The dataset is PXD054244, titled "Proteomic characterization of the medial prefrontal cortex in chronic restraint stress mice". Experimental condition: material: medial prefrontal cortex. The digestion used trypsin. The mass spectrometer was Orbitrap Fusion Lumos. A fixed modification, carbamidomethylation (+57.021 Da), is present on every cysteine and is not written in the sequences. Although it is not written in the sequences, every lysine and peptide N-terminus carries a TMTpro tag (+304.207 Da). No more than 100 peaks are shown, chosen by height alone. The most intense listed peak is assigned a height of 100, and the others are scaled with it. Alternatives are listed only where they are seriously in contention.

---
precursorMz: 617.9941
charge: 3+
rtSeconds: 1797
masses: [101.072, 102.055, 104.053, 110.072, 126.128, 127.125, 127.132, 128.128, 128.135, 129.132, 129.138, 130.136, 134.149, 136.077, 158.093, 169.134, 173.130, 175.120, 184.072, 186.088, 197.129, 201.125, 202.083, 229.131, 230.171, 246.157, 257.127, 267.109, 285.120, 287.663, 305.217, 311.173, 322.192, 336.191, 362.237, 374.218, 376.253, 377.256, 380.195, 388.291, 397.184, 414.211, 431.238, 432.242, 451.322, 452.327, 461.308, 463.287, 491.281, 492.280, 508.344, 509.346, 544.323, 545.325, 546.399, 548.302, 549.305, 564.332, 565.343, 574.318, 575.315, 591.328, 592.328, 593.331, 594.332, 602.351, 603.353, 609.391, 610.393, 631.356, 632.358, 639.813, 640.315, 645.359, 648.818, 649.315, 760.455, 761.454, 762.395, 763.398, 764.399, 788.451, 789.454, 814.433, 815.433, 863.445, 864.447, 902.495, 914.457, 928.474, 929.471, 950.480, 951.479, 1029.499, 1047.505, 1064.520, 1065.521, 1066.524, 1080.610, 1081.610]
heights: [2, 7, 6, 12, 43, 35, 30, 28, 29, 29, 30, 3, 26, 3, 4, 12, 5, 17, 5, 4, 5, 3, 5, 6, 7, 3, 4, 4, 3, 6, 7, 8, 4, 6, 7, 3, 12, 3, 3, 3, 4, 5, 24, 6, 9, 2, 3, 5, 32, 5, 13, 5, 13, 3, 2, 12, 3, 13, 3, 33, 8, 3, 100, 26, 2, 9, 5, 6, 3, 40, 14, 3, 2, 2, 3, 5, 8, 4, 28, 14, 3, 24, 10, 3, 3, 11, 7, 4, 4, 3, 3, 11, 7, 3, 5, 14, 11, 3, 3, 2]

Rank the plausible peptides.
GETPVNSTMSIGQAR
Match confidence: confident, 99%
Could also be: none

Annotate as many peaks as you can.
101.072 [imm Q] | 102.055 [imm E] | 104.053 [imm M] | 126.128 [tag reporter] | 127.125 [tag reporter] | 127.132 [tag reporter] | 128.128 [tag reporter] | 128.135 [tag reporter] | 129.132 [tag reporter] | 129.138 [tag reporter] | 130.136 [tag reporter] | 134.149 [tag reporter] | 158.093 [y1-NH3] | 169.134 [int(PV-CO)] | 173.130 [int(SI-CO)] | 175.120 [y1] | 184.072 [int(NS-H2O)] | 186.088 [int(GQ)] | 197.129 [int(PV)] | 201.125 [int(SI)] | 202.083 [int(NS)] | 229.131 [y2-NH3] | 246.157 [y2] | 257.127 [int(GQA)] | 305.217 [cleaved tag] | 311.173 [int(PVN)] | 362.237 [b1] | 374.218 [y3] | 414.211 [y4-NH3] | 431.238 [y4] | 432.242 [y4 M+1] | 463.287 [a2] | 491.281 [b2] | 492.280 [b2 M+1] | 544.323 [y5] | 545.325 [y5 M+1] | 564.332 [a3] | 574.318 [b3-H2O] | 592.328 [b3] | 593.331 [b3 M+1] | 594.332 [b3 M+2] | 631.356 [y6] | 632.358 [y6 M+1] | 760.455 [a5] | 761.454 [a5 M+1] | 762.395 [y7] | 763.398 [y7 M+1] | 764.399 [y7 M+2] | 788.451 [b5] | 789.454 [b5 M+1] | 863.445 [y8] | 864.447 [y8 M+1] | 902.495 [b6] | 950.480 [y9] | 951.479 [y9 M+1] | 1064.520 [y10] | 1065.521 [y10 M+1] | 1066.524 [y10 M+2]

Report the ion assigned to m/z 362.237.
For m/z 362.237, the assignment is b1: the first residue (G), charge 1+.

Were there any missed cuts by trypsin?
No missed cleavages.

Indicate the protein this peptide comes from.
Guanine nucleotide-binding protein G(I)/G(S)/G(O) subunit gamma-3 (Gng3, P63216), residues 3 to 17.